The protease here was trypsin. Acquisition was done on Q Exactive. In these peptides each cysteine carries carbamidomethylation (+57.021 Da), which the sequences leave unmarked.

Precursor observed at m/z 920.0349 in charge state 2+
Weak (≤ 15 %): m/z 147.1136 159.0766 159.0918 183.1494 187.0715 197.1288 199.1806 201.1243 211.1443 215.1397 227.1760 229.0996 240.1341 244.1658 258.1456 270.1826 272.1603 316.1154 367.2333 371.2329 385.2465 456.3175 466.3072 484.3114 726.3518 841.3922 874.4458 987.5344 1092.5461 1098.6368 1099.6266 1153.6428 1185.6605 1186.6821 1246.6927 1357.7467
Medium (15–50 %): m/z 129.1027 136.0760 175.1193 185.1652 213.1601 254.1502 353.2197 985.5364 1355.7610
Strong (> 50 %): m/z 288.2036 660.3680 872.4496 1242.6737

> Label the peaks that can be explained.
y1 +R 175.1193, y2 +I 288.2036, y6 660.3680, y8 +PD 872.4496, y9 +L 985.5364, y11 +SI 1185.6605, y12 +G 1242.6737, y13 +L 1355.7610, b2 +VI 213.1601, b3 +G 270.1826, b4 +T 371.2329, b5 +L 484.3114, b4-H2O 353.2197, b5-H2O 466.3072, a2 185.1652, a5 456.3175, int GT 159.0766, int LP-CO 183.1494, int TL-H2O 197.1288, int LL-CO 199.1806, int SI 201.1243, int LP 211.1443, int TL 215.1397, int LL 227.1760, int LGS-H2O 240.1341, int IGT-H2O 254.1502, int LGS 258.1456, int IGT 272.1603, int IGTL 385.2465

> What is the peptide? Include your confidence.
VIGTLLGSILPDGTVDIR [0.99]